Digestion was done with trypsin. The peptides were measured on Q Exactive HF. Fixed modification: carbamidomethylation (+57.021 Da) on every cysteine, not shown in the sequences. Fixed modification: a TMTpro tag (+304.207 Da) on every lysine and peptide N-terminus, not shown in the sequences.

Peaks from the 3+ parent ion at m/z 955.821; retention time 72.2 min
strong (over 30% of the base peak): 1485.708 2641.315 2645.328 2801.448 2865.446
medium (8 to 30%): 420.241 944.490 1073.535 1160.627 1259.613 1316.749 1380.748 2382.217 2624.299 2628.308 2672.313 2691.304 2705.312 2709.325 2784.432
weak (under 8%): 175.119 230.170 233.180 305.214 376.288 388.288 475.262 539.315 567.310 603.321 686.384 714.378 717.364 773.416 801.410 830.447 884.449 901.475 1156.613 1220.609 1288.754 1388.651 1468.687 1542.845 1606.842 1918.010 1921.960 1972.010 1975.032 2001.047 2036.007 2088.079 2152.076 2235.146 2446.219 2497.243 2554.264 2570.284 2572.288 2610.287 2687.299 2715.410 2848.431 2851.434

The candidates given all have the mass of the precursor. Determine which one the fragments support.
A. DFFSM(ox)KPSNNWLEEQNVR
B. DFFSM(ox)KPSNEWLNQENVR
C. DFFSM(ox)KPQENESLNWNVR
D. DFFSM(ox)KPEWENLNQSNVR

D, i.e. DFFSM(ox)KPEWENLNQSNVR. Count of matched b and y ions: 13 for A, 12 for B, 12 for C and 21 for D.

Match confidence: near certain
Peak labels:
* 175.119 = y1
* 475.262 = y4
* 603.321 = y5
* 717.364 = y6
* 830.447 = y7
* 944.490 = y8
* 1073.535 = y9
* 1259.613 = y10
* 1388.651 = y11
* 1485.708 = y12
* 1918.010 = y13
* 2152.076 = y15
* 2446.219 = y17
* 420.241 = b1
* 567.310 = b2
* 714.378 = b3
* 801.410 = b4
* 1380.748 = b6
* 1606.842 = b8
* 1921.960 = b10
* 2036.007 = b11
* 1468.687 = y12-NH3
* 2001.047 = y14-CH4SO
* 2088.079 = y15-CH4SO
* 2235.146 = y16-CH4SO
* 2382.217 = y17-CH4SO
* 884.449 = b5-CH4SO
* 1316.749 = b6-CH4SO
* 1542.845 = b8-CH4SO
* 1972.010 = b11-CH4SO
* 539.315 = a2
* 686.384 = a3
* 773.416 = a4
* 2865.446 = precursor
* 305.214 = cleaved tag